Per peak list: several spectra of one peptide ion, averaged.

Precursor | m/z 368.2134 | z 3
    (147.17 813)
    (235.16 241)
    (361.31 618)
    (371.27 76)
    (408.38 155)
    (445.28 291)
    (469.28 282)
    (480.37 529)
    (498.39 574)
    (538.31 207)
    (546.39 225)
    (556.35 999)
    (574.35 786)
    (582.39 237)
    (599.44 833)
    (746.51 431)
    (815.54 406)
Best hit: VAVSFTHTIK
ID confidence: almost certain, 99%
Molecular formula: C51H83N13O14
Matched intensity: 55%
Bond coverage: 5 of 9
Residues whose order the peaks leave open: V1-S4, T8-I9
Fragment annotation:
  147.17 y1
  361.31 y3
  498.39 y4
  599.44 y5
  746.51 y6
  371.27 b7^2+
  480.37 y4-H2O
  582.39 y5-NH3
  408.38 y7-H2O^2+

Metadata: Organism of origin: Zea mays. Fragmentation method: HCD. Fragments were measured at unit resolution, so match them within 0.5 m/z.